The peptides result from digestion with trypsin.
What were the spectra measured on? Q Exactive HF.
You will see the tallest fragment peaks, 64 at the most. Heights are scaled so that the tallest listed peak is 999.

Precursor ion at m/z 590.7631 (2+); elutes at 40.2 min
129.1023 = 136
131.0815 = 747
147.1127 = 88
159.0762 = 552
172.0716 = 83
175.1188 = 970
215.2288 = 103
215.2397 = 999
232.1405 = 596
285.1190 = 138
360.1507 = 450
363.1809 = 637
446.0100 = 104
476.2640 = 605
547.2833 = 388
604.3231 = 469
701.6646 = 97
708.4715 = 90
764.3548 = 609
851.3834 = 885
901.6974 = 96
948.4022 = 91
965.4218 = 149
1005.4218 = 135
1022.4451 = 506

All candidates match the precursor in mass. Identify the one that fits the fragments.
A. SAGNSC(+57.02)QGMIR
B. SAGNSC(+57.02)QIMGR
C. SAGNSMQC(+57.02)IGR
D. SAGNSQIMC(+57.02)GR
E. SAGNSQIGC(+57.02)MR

Option B: SAGNSC(+57.02)QIMGR. How many b and y ions does each candidate match? 8 for A, 10 for B, 7 for C, 7 for D and 6 for E.

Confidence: 99%
Matched peaks:
m/z 131.0815: a2+
m/z 159.0762: b2+
m/z 172.0716: internal GN
m/z 175.1188: y1+
m/z 232.1405: y2+
m/z 363.1809: y3+
m/z 476.2640: y4+
m/z 604.3231: y5+
m/z 764.3548: y6+
m/z 851.3834: y7+
m/z 948.4022: y8-NH3+
m/z 965.4218: y8+
m/z 1005.4218: y9-NH3+
m/z 1022.4451: y9+